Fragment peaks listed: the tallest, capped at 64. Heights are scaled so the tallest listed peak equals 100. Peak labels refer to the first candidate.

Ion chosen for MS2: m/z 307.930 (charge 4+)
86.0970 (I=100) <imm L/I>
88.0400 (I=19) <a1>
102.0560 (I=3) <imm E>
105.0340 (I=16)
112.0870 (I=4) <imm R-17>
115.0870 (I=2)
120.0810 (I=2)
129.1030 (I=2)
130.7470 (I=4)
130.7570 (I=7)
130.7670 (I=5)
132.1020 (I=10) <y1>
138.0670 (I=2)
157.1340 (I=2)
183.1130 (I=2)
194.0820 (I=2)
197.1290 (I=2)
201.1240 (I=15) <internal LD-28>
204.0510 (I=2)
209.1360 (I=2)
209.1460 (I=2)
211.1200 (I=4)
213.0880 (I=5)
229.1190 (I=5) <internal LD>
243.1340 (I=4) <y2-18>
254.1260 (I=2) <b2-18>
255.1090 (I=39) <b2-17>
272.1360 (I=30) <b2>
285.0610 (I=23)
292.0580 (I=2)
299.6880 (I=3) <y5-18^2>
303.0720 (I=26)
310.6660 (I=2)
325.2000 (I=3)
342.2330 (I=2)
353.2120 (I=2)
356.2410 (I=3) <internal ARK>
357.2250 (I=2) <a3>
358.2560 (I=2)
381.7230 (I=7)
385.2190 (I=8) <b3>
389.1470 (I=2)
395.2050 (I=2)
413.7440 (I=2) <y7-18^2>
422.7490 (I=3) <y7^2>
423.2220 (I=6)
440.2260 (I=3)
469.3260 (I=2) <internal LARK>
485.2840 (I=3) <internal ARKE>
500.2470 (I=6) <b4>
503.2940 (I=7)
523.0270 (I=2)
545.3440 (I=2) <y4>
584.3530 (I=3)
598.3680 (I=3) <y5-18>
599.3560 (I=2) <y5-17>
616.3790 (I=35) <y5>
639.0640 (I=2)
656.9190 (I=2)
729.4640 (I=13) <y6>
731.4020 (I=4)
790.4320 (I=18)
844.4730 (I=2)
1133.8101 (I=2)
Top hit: DRLDLARKEL
Posterior probability: 99%
Mods: none; Calculated mass: 1227.6935 Da; Share of listed intensity explained: 64%; Taxon: Homo sapiens; Precursor neutral mass: 1227.691 Da; Order not shown by the fragments: D1-R2, R7-E9

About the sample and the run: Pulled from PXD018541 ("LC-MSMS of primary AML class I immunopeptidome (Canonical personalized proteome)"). Taxon: Homo sapiens. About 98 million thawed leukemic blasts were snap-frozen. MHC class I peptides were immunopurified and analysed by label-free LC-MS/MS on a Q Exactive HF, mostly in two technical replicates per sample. Sample details: material: leukemic blasts; clinical group: acute myeloid leukemia; extract: MHC class I peptides. These peptides were analyzed without prior protease digestion. Which instrument? Q Exactive HF.